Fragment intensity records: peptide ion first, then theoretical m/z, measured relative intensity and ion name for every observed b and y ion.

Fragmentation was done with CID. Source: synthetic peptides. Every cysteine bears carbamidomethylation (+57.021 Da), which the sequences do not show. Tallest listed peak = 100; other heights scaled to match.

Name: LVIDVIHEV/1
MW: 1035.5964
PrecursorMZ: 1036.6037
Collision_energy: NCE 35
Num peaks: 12
326.244 1 b3
384.188 14 y3
441.271 5 b4
497.272 6 y4
540.339 13 b5
596.340 5 y5
653.423 10 b6
711.367 6 y6
790.482 39 b7
824.451 5 y7
919.525 100 b8
923.520 1 y8

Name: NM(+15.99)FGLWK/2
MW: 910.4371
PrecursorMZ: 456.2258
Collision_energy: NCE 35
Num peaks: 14
147.113 7 y1
252.152 1 y4^2
262.086 39 b2
325.687 1 y5^2
333.192 22 y2
399.204 15 y6^2
409.154 8 b3
446.276 4 y3
466.175 2 b4
503.298 26 y4
579.260 6 b5
650.366 100 y5
765.339 6 b6
797.401 3 y6

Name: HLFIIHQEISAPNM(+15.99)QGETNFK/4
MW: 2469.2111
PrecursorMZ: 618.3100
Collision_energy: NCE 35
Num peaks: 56
204.616 1 y3^2
251.150 1 b2
255.140 1 y4^2
256.155 1 b4^2
294.181 4 y2
297.173 2 b7^3
312.697 2 b5^2
319.661 1 y5^2
340.187 1 b8^3
348.172 1 y6^2
381.227 1 b6^2
398.219 1 b3
406.893 1 b10^3
408.224 4 y3
412.201 7 y7^2
430.572 3 b11^3
445.256 2 b7^2
485.719 10 y8^2
509.272 9 y4
511.303 2 b4
542.740 1 y9^2
566.319 15 b9^2
591.266 21 y10^2
592.635 14 b15^3
609.835 100 b10^2
611.642 10 b16^3
624.387 1 b5
626.785 1 y11^2
638.314 8 y5
645.354 26 b11^2
654.656 6 b17^3
670.301 1 y12^2
688.339 4 b18^3
691.674 1 y18^3
693.880 4 b12^2
695.336 28 y6
726.843 4 y13^2
750.902 25 b13^2
761.446 2 b6
775.376 4 b20^3
778.391 4 y20^3
791.364 2 y14^2
823.394 14 y7
824.419 16 b14^2
855.394 1 y15^2
888.448 2 b15^2
889.504 1 b7
916.959 1 b16^2
970.430 4 y8
980.465 1 y17^2
981.481 1 b17^2
1018.547 1 b8
1084.473 1 y9
1131.631 1 b9
1181.526 1 y10
1289.700 1 b11